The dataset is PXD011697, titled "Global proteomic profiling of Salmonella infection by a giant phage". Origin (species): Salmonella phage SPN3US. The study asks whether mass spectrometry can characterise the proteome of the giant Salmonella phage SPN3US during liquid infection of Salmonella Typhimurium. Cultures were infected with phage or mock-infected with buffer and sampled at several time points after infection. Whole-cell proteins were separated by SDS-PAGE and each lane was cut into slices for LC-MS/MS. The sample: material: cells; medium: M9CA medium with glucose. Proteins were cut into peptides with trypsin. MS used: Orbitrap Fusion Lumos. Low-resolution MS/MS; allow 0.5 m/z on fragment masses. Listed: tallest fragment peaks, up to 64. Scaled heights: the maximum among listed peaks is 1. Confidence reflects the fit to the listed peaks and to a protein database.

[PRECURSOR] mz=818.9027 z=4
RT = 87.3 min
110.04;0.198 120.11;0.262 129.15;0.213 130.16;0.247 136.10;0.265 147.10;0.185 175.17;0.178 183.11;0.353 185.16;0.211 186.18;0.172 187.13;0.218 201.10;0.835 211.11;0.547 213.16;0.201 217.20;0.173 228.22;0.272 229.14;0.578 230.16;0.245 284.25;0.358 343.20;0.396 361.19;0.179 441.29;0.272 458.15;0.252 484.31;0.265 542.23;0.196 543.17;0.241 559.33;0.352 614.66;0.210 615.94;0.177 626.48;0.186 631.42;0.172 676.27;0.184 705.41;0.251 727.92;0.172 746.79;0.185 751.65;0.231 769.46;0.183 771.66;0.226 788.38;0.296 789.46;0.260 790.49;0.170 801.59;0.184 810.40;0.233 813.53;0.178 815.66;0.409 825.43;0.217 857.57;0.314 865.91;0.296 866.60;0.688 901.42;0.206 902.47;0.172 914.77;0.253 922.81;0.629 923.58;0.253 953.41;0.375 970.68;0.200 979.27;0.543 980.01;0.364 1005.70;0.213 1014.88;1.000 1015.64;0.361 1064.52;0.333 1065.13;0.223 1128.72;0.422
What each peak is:
  147.10 y1
  284.25 y2
  484.31 y4
  631.42 y5
  825.43 y7
  953.41 y8
  815.66 y14^2+
  865.91 y15^2+
  922.81 y16^2+
  979.27 y17^2+
  1014.88 y18^2+
  1064.52 y19^2+
  229.14 b2
  343.20 b3
  458.15 b4
  559.33 b5
  129.15 y1-H2O
  1005.70 y18-H2O^2+
  211.11 b2-H2O
  542.23 b5-NH3
  901.42 b9-H2O
  813.53 b16-H2O^2+
  201.10 a2
  130.16 y1-NH3 or a1
  110.04 imm H
  120.11 imm F
Leading candidate: (ac)-DANDTGSTDVQVALLTAQINHLQGHFAEHK
Probability correct: 0.80
Also possible: none close
Observed mass: 3271.582 Da